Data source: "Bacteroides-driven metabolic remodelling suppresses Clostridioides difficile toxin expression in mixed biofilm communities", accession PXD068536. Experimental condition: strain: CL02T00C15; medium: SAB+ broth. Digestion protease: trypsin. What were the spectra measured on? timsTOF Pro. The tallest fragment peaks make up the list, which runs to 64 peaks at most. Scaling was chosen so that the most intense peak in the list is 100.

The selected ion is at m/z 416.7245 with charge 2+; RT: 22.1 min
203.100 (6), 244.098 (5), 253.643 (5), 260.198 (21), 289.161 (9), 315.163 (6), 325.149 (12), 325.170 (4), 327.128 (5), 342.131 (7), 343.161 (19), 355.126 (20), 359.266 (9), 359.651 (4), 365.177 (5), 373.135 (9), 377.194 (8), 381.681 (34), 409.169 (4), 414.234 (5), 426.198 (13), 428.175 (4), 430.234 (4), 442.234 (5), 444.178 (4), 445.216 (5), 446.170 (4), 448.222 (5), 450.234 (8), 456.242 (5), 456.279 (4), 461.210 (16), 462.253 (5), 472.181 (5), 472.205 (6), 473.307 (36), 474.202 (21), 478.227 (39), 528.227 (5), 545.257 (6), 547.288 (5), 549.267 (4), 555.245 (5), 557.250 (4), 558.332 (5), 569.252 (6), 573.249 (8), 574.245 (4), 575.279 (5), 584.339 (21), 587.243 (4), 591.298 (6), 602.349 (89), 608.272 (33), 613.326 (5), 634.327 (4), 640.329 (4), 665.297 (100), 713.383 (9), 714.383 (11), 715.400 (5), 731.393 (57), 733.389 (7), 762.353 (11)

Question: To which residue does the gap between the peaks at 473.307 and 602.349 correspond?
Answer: With a residue mass of 129.043, glutamate (E) matches the gap of 129.042.

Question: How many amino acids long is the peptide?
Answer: The peptide has 7 residues.

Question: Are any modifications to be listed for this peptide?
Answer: No reportable modification.

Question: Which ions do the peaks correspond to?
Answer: y(2) +LK 260.198, y(3) +V 359.266, y(4) +N 473.307, y(5) +E 602.349, y(6) +E 731.393, b(5) 573.249, y(4)-NH3 456.279, y(5)-H2O 584.339, y(6)-H2O 713.383, b(3)-H2O 342.131, b(5)-H2O 555.245, a(2) 203.100, a(5) 545.257, ENV-H2O internal 325.149, ENV internal 343.161, EEN-H2O internal 355.126, EEN internal 373.135, ENVL internal 456.242, EENV internal 472.205

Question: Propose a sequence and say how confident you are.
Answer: TEENVLK
ID confidence: almost certain, 99%